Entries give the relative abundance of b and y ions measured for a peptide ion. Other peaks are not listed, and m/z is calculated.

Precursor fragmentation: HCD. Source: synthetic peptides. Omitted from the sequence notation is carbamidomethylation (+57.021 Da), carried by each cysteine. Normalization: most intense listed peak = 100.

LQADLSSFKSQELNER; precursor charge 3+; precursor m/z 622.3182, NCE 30
812.402 = 100 (y14^2), 242.150 = 57 (b2), 662.828 = 31 (y11^2),
875.422 = 26 (y7), 719.370 = 24 (y12^2), 776.884 = 22 (y13^2),
876.432 = 18 (y15^2), 619.312 = 13 (y10^2), 175.119 = 8 (y1),
313.187 = 8 (b3), 502.262 = 8 (y8^2), 531.289 = 8 (y4),
1003.517 = 8 (y8), 575.796 = 7 (y9^2), 660.331 = 7 (y5),
788.390 = 7 (y6), 418.204 = 6 (y3), 428.214 = 5 (b4),
1150.585 = 4 (y9), 1237.617 = 4 (y10), 1324.649 = 3 (y11),
304.162 = 2 (y2)

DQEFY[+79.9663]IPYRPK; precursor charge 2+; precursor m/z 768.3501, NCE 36
660.383 = 100 (y5), 244.093 = 42 (b2), 1016.497 = 27 (y7),
773.467 = 26 (y6), 1163.565 = 24 (y8), 373.135 = 23 (b3),
400.267 = 9 (y3), 244.166 = 6 (y2), 1292.608 = 5 (y9),
563.330 = 4 (y4), 763.233 = 4 (b5), 520.204 = 3 (b4),
147.113 = 1 (y1), 330.695 = 1 (y5^2)

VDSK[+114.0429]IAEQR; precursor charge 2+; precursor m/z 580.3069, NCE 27
473.259 = 100 (y7^2), 616.341 = 88 (y5), 503.257 = 86 (y4),
303.178 = 31 (y2), 945.511 = 31 (y7), 530.773 = 26 (y8^2),
432.220 = 25 (y3), 657.357 = 20 (b5), 215.103 = 17 (b2),
175.119 = 15 (y1), 858.479 = 15 (y6), 544.273 = 13 (b4),
1060.538 = 13 (y8), 429.743 = 8 (y6^2)

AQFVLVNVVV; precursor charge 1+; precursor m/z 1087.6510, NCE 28
871.504 = 100 (b8), 559.324 = 75 (b5), 446.240 = 74 (b4),
658.392 = 59 (b6), 347.171 = 57 (b3), 772.435 = 50 (b7),
200.103 = 14 (b2), 970.572 = 11 (b9)

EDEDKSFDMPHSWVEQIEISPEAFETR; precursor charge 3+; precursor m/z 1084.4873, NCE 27
936.442 = 100 (y8), 1178.569 = 83 (y10), 849.410 = 67 (y7),
1049.526 = 56 (y9), 1291.653 = 35 (y11), 916.875 = 29 (b15^2),
1548.754 = 23 (y13), 980.905 = 22 (b16^2), 966.369 = 21 (b8),
1078.026 = 20 (y18^2), 276.167 = 18 (y2), 623.315 = 18 (y5),
1097.409 = 15 (b9), 1419.711 = 15 (y12), 1037.447 = 14 (b17^2),
666.264 = 13 (b11^2), 1101.968 = 13 (b18^2), 175.119 = 12 (y1),
709.780 = 11 (b12^2), 852.354 = 11 (b14^2), 489.146 = 9 (b4),
1202.026 = 9 (b20^2), 1318.110 = 9 (y22^2), 245.077 = 8 (b2),
704.273 = 8 (b6), 425.209 = 7 (y7^2), 552.278 = 7 (y4),
1143.547 = 7 (y19^2), 802.820 = 6 (b13^2), 1833.902 = 6 (y15),
405.209 = 5 (y3), 468.725 = 5 (y8^2), 752.357 = 5 (y6),
1158.510 = 4 (b19^2), 1201.060 = 4 (y20^2)

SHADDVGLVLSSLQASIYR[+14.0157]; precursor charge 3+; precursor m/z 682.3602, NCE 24
894.432 = 100 (b9), 751.410 = 96 (y6), 504.261 = 78 (b10^2),
623.351 = 67 (y5), 795.363 = 60 (b8), 447.719 = 58 (b9^2),
552.314 = 55 (y4), 1038.558 = 55 (y9), 951.526 = 31 (y8),
1007.516 = 27 (b10), 864.494 = 24 (y7), 547.777 = 22 (b11^2),
352.198 = 20 (y2), 747.383 = 19 (b15^2), 398.185 = 16 (b8^2),
576.325 = 16 (y10^2), 1151.642 = 13 (y10), 465.282 = 12 (y3),
790.899 = 6 (b16^2), 1181.580 = 6 (b12), 189.135 = 5 (y1),
376.208 = 5 (y6^2), 432.751 = 5 (y7^2), 625.258 = 4 (b6),
711.865 = 4 (b14^2)

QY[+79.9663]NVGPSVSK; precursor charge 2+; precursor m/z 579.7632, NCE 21
574.320 = 100 (y6), 517.298 = 24 (y5), 234.145 = 23 (y2),
585.207 = 14 (b4), 787.431 = 11 (y8), 673.388 = 10 (y7),
372.096 = 7 (b2), 333.213 = 4 (y3), 486.138 = 4 (b3),
642.228 = 4 (b5), 147.113 = 3 (y1), 925.382 = 3 (b8),
1030.460 = 3 (y9), 420.245 = 2 (y4), 1012.414 = 2 (b9)

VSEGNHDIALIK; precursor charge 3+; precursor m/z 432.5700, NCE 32
147.113 = 100 (y1), 598.817 = 92 (y11^2), 260.197 = 56 (y2),
490.780 = 41 (y9^2), 405.248 = 25 (y7^2), 672.429 = 24 (y6),
187.108 = 19 (b2), 444.318 = 18 (y4), 555.301 = 18 (y10^2),
557.402 = 17 (y5), 809.488 = 17 (y7), 980.552 = 14 (y9),
373.281 = 11 (y3), 462.269 = 8 (y8^2), 923.422 = 4 (b9),
852.385 = 3 (b8), 739.301 = 2 (b7)

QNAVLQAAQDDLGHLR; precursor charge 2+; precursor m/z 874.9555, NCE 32
1095.554 = 100 (y10), 1336.697 = 89 (y12), 1024.517 = 78 (y9),
314.146 = 73 (b3), 1223.613 = 72 (y11), 595.367 = 45 (y5),
243.109 = 39 (b2), 710.394 = 36 (y6), 953.480 = 31 (y8),
413.214 = 30 (b4), 175.119 = 29 (y1), 482.283 = 26 (y4),
1435.765 = 20 (y13), 825.421 = 17 (y7), 1506.802 = 15 (y14),
288.203 = 11 (y2), 526.298 = 10 (b5), 668.852 = 9 (y12^2),
425.262 = 7 (y3), 654.357 = 6 (b6), 753.905 = 4 (y14^2)

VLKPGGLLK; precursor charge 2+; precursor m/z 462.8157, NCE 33
584.377 = 100 (y6), 712.472 = 33 (y7), 356.739 = 14 (y7^2),
147.113 = 10 (y1), 213.160 = 7 (b2), 825.556 = 7 (y8),
487.324 = 6 (y5), 260.197 = 5 (y2), 292.692 = 3 (y6^2),
665.434 = 3 (b7), 413.281 = 2 (y8^2), 430.302 = 2 (y4),
373.281 = 1 (y3)

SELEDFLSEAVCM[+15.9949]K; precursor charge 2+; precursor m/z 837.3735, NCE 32
217.082 = 100 (b2), 840.359 = 71 (y7), 454.179 = 48 (y3),
953.443 = 44 (y8), 624.284 = 30 (y5), 330.166 = 27 (b3),
553.247 = 25 (y4), 1100.511 = 22 (y9), 1215.538 = 22 (y10),
574.235 = 18 (b5), 1344.581 = 18 (y11), 294.148 = 16 (y2),
753.327 = 14 (y6), 459.209 = 13 (b4), 147.113 = 11 (y1),
1457.665 = 11 (y12), 721.304 = 10 (b6), 477.225 = 7 (y8^2)

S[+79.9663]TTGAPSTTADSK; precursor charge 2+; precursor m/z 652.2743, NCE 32
806.389 = 100 (y8), 934.448 = 17 (y10), 234.145 = 16 (y2),
877.426 = 9 (y9), 403.698 = 8 (y8^2), 349.172 = 5 (y3),
521.257 = 5 (y5), 709.336 = 5 (y7), 269.053 = 4 (b2),
420.209 = 4 (y4), 622.304 = 4 (y6), 1035.495 = 4 (y11),
427.122 = 3 (b4), 147.113 = 2 (y1), 370.101 = 1 (b3),
498.160 = 1 (b5)